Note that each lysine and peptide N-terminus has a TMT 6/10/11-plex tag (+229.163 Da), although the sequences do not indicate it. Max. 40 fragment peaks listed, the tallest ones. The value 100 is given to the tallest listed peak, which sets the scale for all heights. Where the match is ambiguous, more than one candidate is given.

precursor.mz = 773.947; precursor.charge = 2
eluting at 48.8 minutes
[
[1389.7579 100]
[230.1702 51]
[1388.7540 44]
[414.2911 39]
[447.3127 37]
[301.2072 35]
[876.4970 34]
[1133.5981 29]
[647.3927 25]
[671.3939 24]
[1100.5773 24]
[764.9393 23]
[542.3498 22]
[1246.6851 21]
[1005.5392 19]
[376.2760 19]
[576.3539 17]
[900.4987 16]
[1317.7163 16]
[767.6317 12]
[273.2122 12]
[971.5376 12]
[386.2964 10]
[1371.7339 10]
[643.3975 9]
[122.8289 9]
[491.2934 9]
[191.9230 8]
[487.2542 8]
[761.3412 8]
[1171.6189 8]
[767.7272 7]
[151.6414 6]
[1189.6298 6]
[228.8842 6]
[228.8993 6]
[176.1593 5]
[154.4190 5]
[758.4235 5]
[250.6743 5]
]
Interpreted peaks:
- whole tag, 230.17
- b2, 414.29
- y2, 447.31
- b1, 301.21
- y6, 876.50
- y8, 1133.60
- y4, 647.39
- b4, 671.39
- b8, 1100.58
- precursor-H2O^2, 764.94
- b3, 542.35
- y9, 1246.69
- y7, 1005.54
- y1, 376.28
- y3, 576.35
- b6, 900.50
- a1, 273.21
- b7, 971.54
- a2, 386.30
- a4, 643.40
- b9, 1171.62
- y5-NH3, 758.42
Peptide: AIQETQAEAK, high, 99%
Monoisotopic mass: 1545.8768 Da | Matched intensity: 64% | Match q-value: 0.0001 | Precursor neutral mass: 1545.879 Da | Stretches of unproven order: T5-Q6

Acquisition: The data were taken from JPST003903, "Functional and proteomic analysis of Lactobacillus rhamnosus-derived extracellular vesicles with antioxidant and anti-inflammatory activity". Biological source: Lacticaseibacillus rhamnosus. Conditions of this sample: strain: BS-Pro-8 (KCTC 15876BP); material: bacterial vesicles (extracellular vesicles and cell-derived vesicles, pooled); method: TMT 6-plex, nano-LC C18, Orbitrap Exploris 480; tmt channels: extracellular vesicles and cell-derived vesicles. Digest: trypsin. Frag. method: HCD.